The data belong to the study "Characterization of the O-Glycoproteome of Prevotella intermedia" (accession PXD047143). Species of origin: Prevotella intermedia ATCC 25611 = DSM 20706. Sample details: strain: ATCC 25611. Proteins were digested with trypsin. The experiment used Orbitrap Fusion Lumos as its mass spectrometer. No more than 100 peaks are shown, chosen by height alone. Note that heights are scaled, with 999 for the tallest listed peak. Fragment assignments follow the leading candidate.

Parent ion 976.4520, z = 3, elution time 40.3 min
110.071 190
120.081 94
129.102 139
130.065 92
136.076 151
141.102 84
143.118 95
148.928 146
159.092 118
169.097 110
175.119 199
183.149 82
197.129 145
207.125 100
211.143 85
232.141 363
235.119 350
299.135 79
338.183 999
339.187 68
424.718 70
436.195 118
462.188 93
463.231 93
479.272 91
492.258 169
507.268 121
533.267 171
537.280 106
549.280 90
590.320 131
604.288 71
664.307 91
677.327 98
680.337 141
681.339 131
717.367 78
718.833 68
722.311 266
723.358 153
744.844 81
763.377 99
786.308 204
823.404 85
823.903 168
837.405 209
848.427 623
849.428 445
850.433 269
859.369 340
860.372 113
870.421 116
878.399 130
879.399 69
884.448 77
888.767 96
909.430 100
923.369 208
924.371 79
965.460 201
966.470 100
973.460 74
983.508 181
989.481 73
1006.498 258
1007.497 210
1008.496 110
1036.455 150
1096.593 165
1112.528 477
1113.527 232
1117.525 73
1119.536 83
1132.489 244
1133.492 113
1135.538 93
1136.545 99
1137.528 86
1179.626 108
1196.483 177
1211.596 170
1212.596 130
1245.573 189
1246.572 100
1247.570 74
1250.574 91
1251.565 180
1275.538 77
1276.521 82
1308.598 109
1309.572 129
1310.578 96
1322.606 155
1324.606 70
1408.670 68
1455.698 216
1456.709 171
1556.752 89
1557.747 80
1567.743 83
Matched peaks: 338.183 y2, 859.369 y7-CH4SO, 722.311 y6-CH4SO, 1006.498 b9, 1132.489 y9-CH4SO, 1455.698 y12-CH4SO, 1007.497 b9 13C, 923.369 y7, 786.308 y6, 175.119 y1, 110.071 immonium H, 1245.573 y10-CH4SO, 1196.483 y9, 1456.709 y12-CH4SO 13C, 136.076 immonium Y, 1036.455 y8, 878.399 b8, 1309.572 y10, 159.092 immonium W, 436.195 b4, 1133.492 y9-CH4SO 13C, 860.372 y7-CH4SO 13C, 1008.496 b9 13C2, 909.430 y22^3, 1246.572 y10-CH4SO 13C, 763.377 b7, 677.327 int PHLDVD, 1310.578 y10 13C, 463.231 int PHLD, 462.188 y7^2, 664.307 b6, 549.280 b5, 1556.752 y13-CH4SO, 744.844 b13-NH3^2, 1557.747 y13-CH4SO 13C, 924.371 y7 13C, 299.135 b3, 1247.570 y10-CH4SO 13C2, 989.481 b9-NH3, 879.399 b8 13C, 1408.670 b12, 339.187 y2 13C
Best hit: NSPHLDVDKWDTPILC(cam)IHGEM(ox)DYR (99%)
Chemical formula: C127H191N35O41S2; Monoisotopic mass: 2926.3378 Da; Precursor mass error: -1.2 ppm; Bonds covered: 16 of 23; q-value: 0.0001; Neutral mass: 2926.334 Da